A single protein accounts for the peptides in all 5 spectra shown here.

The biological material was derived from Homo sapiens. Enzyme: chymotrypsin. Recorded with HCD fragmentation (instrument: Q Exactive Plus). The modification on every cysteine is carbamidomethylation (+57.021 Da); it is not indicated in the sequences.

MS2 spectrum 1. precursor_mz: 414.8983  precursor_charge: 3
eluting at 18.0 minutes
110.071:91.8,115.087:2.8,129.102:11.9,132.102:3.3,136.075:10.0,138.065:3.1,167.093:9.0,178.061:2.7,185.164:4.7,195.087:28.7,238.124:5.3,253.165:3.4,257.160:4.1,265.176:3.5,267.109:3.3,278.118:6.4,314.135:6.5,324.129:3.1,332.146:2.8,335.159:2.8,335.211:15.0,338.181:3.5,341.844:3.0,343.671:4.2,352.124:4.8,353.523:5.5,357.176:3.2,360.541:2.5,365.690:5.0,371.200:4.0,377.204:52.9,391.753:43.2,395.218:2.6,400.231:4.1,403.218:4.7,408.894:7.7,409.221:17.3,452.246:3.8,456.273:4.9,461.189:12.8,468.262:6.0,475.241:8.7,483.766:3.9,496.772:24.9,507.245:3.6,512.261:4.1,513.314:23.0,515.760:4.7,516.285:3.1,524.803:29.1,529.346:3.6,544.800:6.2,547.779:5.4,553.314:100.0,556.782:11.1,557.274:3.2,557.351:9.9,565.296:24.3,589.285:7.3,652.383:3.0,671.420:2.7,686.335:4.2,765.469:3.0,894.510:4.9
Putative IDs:
  HGHELRPGRAL	very high
Explained peaks: y1 = 132.102 | y5 = 513.314 | y5++ = 257.160 | y6++ = 335.211 | y7++ = 391.753 | y8++ = 456.273 | y9++ = 524.803 | y10++ = 553.314 | b2 = 195.087 | b3 = 332.146 | b4 = 461.189 | b6++ = 365.690 | y6-NH3 = 652.383 | y7-NH3 = 765.469 | y8-NH3 = 894.510 | y9-NH3++ = 516.285 | y10-NH3++ = 544.800 | b3-H2O = 314.135 | b6-NH3++ = 357.176 | b9-NH3++ = 512.261 | b10-NH3++ = 547.779 | a2 = 167.093 | parent-H2O+++ = 408.894 | parent-NH3+++ = 409.221 | internal HE = 267.109 | internal GHE = 324.129 | Imm-H = 110.071

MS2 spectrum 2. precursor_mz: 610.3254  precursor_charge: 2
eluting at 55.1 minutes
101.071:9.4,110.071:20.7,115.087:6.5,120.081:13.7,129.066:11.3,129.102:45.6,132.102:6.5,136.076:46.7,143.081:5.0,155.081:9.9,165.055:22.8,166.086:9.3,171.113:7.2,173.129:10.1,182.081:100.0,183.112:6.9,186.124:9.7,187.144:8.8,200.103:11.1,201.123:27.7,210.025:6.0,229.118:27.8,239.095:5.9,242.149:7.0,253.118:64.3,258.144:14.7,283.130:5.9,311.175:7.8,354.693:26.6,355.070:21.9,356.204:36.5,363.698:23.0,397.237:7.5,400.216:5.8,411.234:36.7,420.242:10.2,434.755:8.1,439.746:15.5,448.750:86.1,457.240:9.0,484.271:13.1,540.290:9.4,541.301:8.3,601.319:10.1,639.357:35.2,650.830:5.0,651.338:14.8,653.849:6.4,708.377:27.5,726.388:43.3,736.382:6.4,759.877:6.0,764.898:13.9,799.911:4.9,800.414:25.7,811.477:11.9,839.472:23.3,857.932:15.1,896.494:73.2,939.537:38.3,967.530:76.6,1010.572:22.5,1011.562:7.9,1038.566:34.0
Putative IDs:
  RAQPSVSLGAAY	very high
Explained peaks: y1 = 182.081 | y2 = 253.118 | b3 = 356.204 | b5 = 540.290 | b6 = 639.357 | b7 = 726.388 | b7++ = 363.698 | b8 = 839.472 | b8++ = 420.242 | b9 = 896.494 | b9++ = 448.750 | b10 = 967.530 | b10++ = 484.271 | b11 = 1038.566 | b6-H2O++ = 311.175 | b7-H2O = 708.377 | b7-H2O++ = 354.693 | b8-H2O++ = 411.234 | b9-H2O++ = 439.746 | a8 = 811.477 | a10 = 939.537 | a11 = 1010.572 | parent-H2O++ = 601.319 | internal AA-CO = 115.087 | internal GA = 129.066 | internal AA = 143.081 | internal LG = 171.113 | internal SL-CO = 173.129 | internal SL-H2O = 183.112 | internal AQ = 200.103 | internal SL = 201.123 | internal LGA = 242.149 | internal SLG = 258.144 | internal PSVSLG = 541.301 | Imm-Q = 101.071 | Imm-Y = 136.076

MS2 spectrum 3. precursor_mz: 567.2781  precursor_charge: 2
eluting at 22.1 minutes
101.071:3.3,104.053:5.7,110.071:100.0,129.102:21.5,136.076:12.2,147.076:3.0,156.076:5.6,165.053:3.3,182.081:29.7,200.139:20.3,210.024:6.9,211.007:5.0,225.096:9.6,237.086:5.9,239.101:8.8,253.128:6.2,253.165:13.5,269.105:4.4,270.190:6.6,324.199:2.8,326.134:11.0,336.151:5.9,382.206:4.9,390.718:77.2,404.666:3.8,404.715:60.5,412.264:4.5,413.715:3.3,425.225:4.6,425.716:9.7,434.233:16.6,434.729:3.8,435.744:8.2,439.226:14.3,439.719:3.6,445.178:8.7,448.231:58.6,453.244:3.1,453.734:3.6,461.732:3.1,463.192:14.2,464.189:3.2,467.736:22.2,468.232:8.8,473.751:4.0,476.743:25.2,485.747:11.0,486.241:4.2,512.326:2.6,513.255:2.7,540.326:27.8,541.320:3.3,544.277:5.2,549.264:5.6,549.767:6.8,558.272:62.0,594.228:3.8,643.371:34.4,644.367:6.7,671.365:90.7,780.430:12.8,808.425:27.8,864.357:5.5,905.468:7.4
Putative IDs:
  LRAAQMHSGY	very high
Explained peaks: y1 = 182.081 | y2 = 239.101 | y3 = 326.134 | y4 = 463.192 | y5 = 594.228 | y8 = 864.357 | b2 = 270.190 | b4 = 412.264 | b5 = 540.326 | b6 = 671.365 | b7 = 808.425 | b7++ = 404.715 | b8++ = 448.231 | b9++ = 476.743 | y4-H2O = 445.178 | b2-NH3 = 253.165 | b3-NH3 = 324.199 | b8-H2O++ = 439.226 | b8-NH3++ = 439.719 | b9-H2O++ = 467.736 | b9-NH3++ = 468.232 | a5 = 512.326 | a6 = 643.371 | a7 = 780.430 | parent-H2O++ = 558.272 | internal HS = 225.096 | internal MH = 269.105 | Imm-Q = 101.071 | Imm-M = 104.053 | Imm-H = 110.071 | Imm-Y = 136.076

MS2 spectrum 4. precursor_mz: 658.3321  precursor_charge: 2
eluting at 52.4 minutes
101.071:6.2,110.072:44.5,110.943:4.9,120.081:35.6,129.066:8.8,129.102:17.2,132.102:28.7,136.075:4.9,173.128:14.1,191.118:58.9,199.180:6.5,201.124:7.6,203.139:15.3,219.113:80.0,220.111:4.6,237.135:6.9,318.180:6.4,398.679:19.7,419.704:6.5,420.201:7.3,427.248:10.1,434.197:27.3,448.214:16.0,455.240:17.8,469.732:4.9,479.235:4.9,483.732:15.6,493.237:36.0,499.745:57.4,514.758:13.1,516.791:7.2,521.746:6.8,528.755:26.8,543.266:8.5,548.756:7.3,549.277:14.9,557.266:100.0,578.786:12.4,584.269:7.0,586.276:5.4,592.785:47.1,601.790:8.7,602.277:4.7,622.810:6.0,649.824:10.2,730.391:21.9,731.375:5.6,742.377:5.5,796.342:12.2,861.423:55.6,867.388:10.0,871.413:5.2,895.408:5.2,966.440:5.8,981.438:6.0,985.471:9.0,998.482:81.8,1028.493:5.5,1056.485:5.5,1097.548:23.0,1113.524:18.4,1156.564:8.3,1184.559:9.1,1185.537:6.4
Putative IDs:
  AFVHMRENAGAL	very high
Explained peaks: y1 = 132.102 | y2 = 203.139 | y7 = 730.391 | y8 = 861.423 | y9 = 998.482 | y9++ = 499.745 | y10 = 1097.548 | y10++ = 549.277 | y11++ = 622.810 | b2 = 219.113 | b3 = 318.180 | b4 = 455.240 | b5 = 586.276 | b6 = 742.377 | b7 = 871.413 | b8 = 985.471 | b8++ = 493.237 | b9++ = 528.755 | b10 = 1113.524 | b10++ = 557.266 | b11 = 1184.559 | b11++ = 592.785 | b10-NH3++ = 548.756 | b11-NH3++ = 584.269 | a2 = 191.118 | a11 = 1156.564 | parent-NH3++ = 649.824 | internal AG-CO = 101.071 | internal AG = 129.066 | internal VH = 237.135 | Imm-H = 110.072 | Imm-F = 120.081

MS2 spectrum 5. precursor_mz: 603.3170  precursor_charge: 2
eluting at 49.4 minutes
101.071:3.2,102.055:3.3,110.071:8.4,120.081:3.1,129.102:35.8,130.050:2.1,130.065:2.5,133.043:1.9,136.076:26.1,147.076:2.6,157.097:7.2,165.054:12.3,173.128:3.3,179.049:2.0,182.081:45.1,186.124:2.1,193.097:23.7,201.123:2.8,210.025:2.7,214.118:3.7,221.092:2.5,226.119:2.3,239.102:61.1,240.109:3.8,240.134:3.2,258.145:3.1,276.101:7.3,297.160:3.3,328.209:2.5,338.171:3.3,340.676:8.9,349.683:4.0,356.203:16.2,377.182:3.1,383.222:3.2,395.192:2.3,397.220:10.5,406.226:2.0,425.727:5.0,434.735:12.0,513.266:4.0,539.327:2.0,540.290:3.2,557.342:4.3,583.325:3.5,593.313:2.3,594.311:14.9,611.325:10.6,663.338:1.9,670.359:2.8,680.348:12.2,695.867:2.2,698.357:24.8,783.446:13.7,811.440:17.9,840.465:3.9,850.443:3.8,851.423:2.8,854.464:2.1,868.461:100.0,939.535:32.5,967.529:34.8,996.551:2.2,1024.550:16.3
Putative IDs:
  RAQPSASLGVGY	very high
Explained peaks: y1 = 182.081 | y2 = 239.102 | y3 = 338.171 | y4 = 395.192 | b3 = 356.203 | b5 = 540.290 | b6 = 611.325 | b7 = 698.357 | b7++ = 349.683 | b8 = 811.440 | b8++ = 406.226 | b9 = 868.461 | b9++ = 434.735 | b10 = 967.529 | b11 = 1024.550 | y2-H2O = 221.092 | y4-H2O = 377.182 | b6-H2O = 593.313 | b6-H2O++ = 297.160 | b7-H2O = 680.348 | b7-H2O++ = 340.676 | b8-H2O++ = 397.220 | b9-H2O++ = 425.727 | a3 = 328.209 | a7 = 670.359 | a8 = 783.446 | a9 = 840.465 | a10 = 939.535 | a11 = 996.551 | parent-H2O++ = 594.311 | internal GV-CO = 129.102 | internal GV = 157.097 | internal SL-CO = 173.128 | internal SL = 201.123 | internal GVG = 214.118 | internal QP = 226.119 | internal SLG-H2O = 240.134 | internal SLG = 258.145 | internal PSASLG = 513.266 | Imm-Q = 101.071 | Imm-Y = 136.076

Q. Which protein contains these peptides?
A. RNA-binding protein 14 (RBM14, Q96PK6).

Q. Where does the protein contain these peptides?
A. AFVHMRENAGAL (38-49), HGHELRPGRAL (56-66), RAQPSVSLGAAY (238-249), RAQPSASLGVGY (250-261), LRAAQMHSGY (656-665).

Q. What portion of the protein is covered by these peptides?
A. Coverage by residue: 57 of 669 (9%).